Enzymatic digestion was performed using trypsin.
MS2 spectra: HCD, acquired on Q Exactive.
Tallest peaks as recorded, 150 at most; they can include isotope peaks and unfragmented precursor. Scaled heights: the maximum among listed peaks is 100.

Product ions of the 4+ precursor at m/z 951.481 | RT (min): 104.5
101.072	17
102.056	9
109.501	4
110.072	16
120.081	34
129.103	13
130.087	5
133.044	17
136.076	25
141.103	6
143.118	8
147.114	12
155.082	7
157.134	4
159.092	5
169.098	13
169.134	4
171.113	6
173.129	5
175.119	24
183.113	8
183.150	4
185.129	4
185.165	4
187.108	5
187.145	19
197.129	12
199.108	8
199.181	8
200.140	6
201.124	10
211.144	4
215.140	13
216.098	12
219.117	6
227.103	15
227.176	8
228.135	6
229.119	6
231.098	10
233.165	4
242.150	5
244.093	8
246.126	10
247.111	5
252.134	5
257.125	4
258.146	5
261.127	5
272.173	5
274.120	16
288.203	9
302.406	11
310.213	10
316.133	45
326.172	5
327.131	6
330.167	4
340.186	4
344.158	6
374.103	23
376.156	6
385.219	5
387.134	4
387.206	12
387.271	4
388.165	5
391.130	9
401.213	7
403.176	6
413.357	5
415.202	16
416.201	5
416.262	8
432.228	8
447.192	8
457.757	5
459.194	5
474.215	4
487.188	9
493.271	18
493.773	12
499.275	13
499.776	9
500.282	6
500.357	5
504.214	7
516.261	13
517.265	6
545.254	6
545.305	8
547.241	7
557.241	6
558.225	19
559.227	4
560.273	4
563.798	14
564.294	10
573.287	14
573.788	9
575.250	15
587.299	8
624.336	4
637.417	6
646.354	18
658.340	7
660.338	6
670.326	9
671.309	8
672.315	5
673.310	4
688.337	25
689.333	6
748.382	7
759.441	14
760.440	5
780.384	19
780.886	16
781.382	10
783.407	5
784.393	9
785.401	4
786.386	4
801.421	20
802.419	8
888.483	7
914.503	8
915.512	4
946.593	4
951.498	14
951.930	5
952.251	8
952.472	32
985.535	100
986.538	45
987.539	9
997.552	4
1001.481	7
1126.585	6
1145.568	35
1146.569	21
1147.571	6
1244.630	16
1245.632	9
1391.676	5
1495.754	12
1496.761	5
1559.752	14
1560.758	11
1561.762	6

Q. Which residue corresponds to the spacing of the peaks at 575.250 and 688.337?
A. Observed 113.087, residue mass 113.084, matched to leucine or isoleucine (L/I).

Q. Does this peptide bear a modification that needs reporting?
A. Yes, it carries oxidation on M3, a diglycine remnant of ubiquitin on K17, carbamidomethylation on C18, oxidation on M22 and carbamidomethylation on C24.

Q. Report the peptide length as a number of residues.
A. It contains 32 residues.

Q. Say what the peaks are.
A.
mz,ion
175.119,y1 +R
288.203,y2 +I
416.262,y3 +Q
545.305,y4 +E
646.354,y5 +T
759.441,y6 +L
888.483,y7 +E
985.535,y8 +P
493.271,y8^2
1145.568,y9 +C(cam)
573.287,y9^2
1244.630,y10 +V
1391.676,y11 +M(ox)
1559.752,y13 +PA
780.384,y13^2
244.093,b2 +QD
391.130,b3 +M(ox)
504.214,b4 +L
575.250,b5 +A
688.337,b6 +I
801.421,b7 +L
914.503,b8 +L
1495.754,y13-CH4SO
748.382,y13-CH4SO^2
327.131,b3-CH4SO
374.103,b3-NH3
487.188,b4-NH3
557.241,b5-H2O
558.225,b5-NH3
624.336,b6-CH4SO
670.326,b6-H2O
671.309,b6-NH3
783.407,b7-H2O
784.393,b7-NH3
997.552,b9-H2O
1126.585,b10-H2O
101.072,a1
216.098,a2
660.338,a6
141.103,internal PA-CO
157.134,internal LA-CO
169.098,internal PA
183.150,internal IP-CO
185.129,internal LA
187.108,internal VS
187.145,internal LT-CO
197.129,internal LT-H2O
199.108,internal PE-CO
199.181,internal IL-CO
201.124,internal EV-CO
211.144,internal IP
215.140,internal LT
219.117,internal M(ox)V-CO
227.103,internal PE
227.176,internal IL
229.119,internal EV
231.098,internal TE
242.150,internal QI
247.111,internal M(ox)V
257.125,internal QQ
261.127,internal M(ox)L
316.133,internal PAM(ox)
330.167,internal TEV
340.186,internal PEL
344.158,internal SQQ
376.156,internal DM(ox)L
385.219,internal AAK(gg)
387.134,internal C(cam)PE
403.176,internal K(gg)C(cam)
415.202,internal PAM(ox)V
447.192,internal DM(ox)LA
474.215,internal AK(gg)C(cam)
516.261,internal K(gg)C(cam)I
545.254,internal AAK(gg)C(cam)
587.299,internal AK(gg)C(cam)I
102.056,immonium E
133.044,immonium C(cam)
493.773,y8^2+i
517.265,internal K(gg)C(cam)I+i
559.227,b5-NH3+i
573.788,y9^2+i
672.315,b6-NH3+i
760.440,y6+i
780.886,y13^2+i
781.382,y13^2+2i
785.401,b7-NH3+i
802.419,b7+i
915.512,b8+i
986.538,y8+i
987.539,y8+2i
1146.569,y9+i
1147.571,y9+2i
1245.632,y10+i
1496.761,y13-CH4SO+i
1560.758,y13+i
1561.762,y13+2i

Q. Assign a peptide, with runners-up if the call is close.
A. QDM(ox)LAILLTEVSQQAAK(gg)C(cam)IPAM(ox)VC(cam)PELTEQIR
Conf.: 99%

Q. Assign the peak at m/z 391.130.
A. Ion b3 is the peak at m/z 391.130: the first 3 residues (QDM), charge 1+.

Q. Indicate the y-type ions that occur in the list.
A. y1, y2, y3, y4, y5, y6, y7, y8, y9, y10, y11 and y13.